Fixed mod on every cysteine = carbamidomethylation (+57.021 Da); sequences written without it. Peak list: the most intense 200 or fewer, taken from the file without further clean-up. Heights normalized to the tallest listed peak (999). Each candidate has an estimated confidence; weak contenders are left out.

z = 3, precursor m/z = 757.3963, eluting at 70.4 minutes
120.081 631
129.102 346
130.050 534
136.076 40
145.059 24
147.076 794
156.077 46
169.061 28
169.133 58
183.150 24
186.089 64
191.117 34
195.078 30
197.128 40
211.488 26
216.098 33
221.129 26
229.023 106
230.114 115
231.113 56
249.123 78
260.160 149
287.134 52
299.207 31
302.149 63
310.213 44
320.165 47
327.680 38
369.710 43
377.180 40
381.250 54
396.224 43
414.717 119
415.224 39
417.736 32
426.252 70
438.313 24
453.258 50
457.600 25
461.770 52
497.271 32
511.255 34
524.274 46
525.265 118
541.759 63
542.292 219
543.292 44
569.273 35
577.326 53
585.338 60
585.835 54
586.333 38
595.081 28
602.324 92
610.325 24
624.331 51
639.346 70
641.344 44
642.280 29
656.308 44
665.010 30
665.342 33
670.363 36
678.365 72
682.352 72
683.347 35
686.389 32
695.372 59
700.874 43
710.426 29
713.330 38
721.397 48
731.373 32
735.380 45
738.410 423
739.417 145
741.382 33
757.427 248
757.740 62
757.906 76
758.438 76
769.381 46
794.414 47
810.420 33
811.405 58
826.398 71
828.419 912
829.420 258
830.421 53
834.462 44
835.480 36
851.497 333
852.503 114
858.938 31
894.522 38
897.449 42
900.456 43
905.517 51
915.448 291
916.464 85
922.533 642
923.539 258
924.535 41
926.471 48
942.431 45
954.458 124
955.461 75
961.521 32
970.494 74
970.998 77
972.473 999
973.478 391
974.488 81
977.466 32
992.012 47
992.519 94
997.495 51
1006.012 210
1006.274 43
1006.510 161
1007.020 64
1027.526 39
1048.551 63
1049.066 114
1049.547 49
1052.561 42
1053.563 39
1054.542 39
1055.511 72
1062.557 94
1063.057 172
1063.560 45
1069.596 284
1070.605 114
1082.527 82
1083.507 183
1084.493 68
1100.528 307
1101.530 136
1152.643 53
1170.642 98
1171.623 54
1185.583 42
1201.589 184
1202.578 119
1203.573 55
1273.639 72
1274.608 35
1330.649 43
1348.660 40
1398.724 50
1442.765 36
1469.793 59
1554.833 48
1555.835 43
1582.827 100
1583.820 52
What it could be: {"KVANEPVLAFTQGSPERDALQ": 0.99}
Mods: none | Molecular formula: C99H160N28O33 | Theoretical neutral mass: 2269.1703 Da | Precursor mass error: -1.4 ppm | Share of listed intensity explained: 72% | Taxon: Homo sapiens | Measured neutral mass: 2269.167 Da | Residues whose order the peaks leave open: K1-A3, N4-E5, R17-D18
Peaks accounted for: 972.473 = y9, 828.419 = y7, 147.076 = y1, 922.533 = b9, 120.081 = imm F, 130.050 = y1-NH3, 738.410 = b7, 973.478 = y9 iso1, 851.497 = b8, 1100.528 = y10, 915.448 = y8, 1069.596 = b10, 829.420 = y7 iso1, 923.539 = b9 iso1, 542.292 = b5, 1006.012 = b19^2, 1201.589 = y11, 1083.507 = y10-NH3, 1063.057 = b20^2 iso1, 1006.510 = b19^2 iso1, 260.160 = y2, 739.417 = b7 iso1, 1101.530 = y10 iso1, 954.458 = y9-H2O, 414.717 = y7^2, 525.265 = b5-NH3, 230.114 = internal-TQ, 852.503 = b8 iso1, 1070.605 = b10 iso1, 1170.642 = b11, 1062.557 = b20^2, 602.324 = y5, 1082.527 = y10-H2O, 974.488 = y9 iso2, 249.123 = internal-FT, 970.998 = b18^2 iso1, 955.461 = y9-H2O iso1, 970.494 = b18^2, 682.352 = internal-PERDAL, 678.365 = b13^2, 639.346 = b6, 426.252 = b8^2, 186.089 = internal-AN, 541.759 = y10-H2O^2, 169.133 = internal-PV-CO, 231.113 = internal-FT-H2O, 381.250 = internal-PVLA, 830.421 = y7 iso2, 1152.643 = b11-H2O, 461.770 = b9^2, 287.134 = internal-TQG, 905.517 = b9-NH3, 997.495 = b19-NH3^2, 453.258 = b9-NH3^2, 1063.560 = b20^2 iso2, 834.462 = b8-NH3, 310.213 = internal-PVL, 543.292 = b5 iso1, 641.344 = b12-NH3^2, 369.710 = b7^2, 396.224 = b4-NH3, 897.449 = y8-H2O, 924.535 = b9 iso2, 197.128 = internal-PV, 377.180 = internal-FTQ, 1442.765 = b14, 417.736 = b8-NH3^2, 731.373 = y6, 299.207 = b3, 221.129 = internal-FT-CO, 145.059 = internal-GS

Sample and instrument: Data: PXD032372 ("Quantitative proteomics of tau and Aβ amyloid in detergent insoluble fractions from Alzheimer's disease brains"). The origin of the sample is Homo sapiens. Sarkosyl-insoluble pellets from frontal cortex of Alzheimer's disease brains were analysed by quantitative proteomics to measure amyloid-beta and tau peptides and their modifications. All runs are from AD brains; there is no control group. Sample details: material: frontal cortex; clinical group: Alzheimer's disease. The protease here was Lys-N. For these measurements the instrument was Orbitrap Eclipse and fragmentation was done by HCD.